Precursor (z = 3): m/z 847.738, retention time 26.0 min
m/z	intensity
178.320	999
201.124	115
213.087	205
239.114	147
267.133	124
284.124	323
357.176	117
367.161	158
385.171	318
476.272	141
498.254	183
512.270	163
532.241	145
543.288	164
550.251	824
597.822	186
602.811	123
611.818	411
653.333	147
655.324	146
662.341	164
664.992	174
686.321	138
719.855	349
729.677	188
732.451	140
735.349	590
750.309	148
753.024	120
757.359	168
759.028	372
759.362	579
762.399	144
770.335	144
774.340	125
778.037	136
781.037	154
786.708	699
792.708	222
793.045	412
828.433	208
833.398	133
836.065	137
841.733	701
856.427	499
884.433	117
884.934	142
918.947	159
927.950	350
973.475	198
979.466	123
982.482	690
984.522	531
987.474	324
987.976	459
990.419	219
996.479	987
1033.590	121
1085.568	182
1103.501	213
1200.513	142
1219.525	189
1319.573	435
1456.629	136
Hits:
  TREENGAVKTHTNISESHPN[+0.9840]ATF, high
Explained intensity: 35%
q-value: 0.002
From protein: Immunoglobulin mu heavy chain (P0DOX6)
Location: 383-405
Measured neutral mass: 2540.192 Da
Stretches of unproven order: T1-N13, S15-E16, P19-A21, T22-F23
Matched peaks:
267.13: y_2
284.12: int. PN[+0.9840]A
385.17: int. PN[+0.9840]AT
532.24: y_5-H2O
550.25: y_5
719.86: b_13++
770.34: y_14-NH3++
774.34: y_7
841.73: precursor-H2O+++
884.43: b_16++
884.93: b_16++ 13C
918.95: b_17-H2O++
927.95: b_17++
987.47: b_18-H2O++
987.98: b_18-H2O++ 13C
990.42: y_9
996.48: b_18++
1103.50: y_10
1200.51: y_11-NH3

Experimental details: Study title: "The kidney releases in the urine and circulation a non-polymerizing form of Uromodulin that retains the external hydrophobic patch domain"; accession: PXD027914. Sample organism: Homo sapiens. Sample conditions: method: Orbitrap Fusion Lumos, chymotrypsin digest, EThcD. Protein cleavage by chymotrypsin. The experiment used HCD for fragmentation.